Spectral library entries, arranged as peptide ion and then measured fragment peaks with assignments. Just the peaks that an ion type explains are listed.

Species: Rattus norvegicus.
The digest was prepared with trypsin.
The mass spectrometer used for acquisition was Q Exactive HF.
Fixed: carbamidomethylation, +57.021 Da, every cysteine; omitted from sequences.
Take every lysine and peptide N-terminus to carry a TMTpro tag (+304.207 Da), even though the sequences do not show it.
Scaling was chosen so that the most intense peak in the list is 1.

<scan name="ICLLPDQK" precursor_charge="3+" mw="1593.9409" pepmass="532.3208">
<m_z>185.092 213.087 305.214 341.146 390.304 418.298 451.320 550.334 561.368 562.351 578.328 579.378 663.418 676.395 677.378 691.413 694.406 773.448 774.430 776.501 791.458 804.497</m_z>
<rel_int>0.09 0.12 0.14 0.05 0.09 0.51 0.35 0.11 0.05 0.17 1.00 0.31 0.28 0.01 0.04 0.88 0.40 0.01 0.03 0.03 0.79 0.08</rel_int>
<annotation>"internal PD-CO" "internal PD" "tag ion" "internal PDQ" "a1" "b1" "y1" "a2" "y2-H2O" "y2-NH3" "b2" "y2" "a3" "y3-H2O" "y3-NH3" "b3" "y3" "y4-H2O" "y4-NH3" "a4" "y4" "b4"</annotation>
</scan>
Assignment confidence: 0.99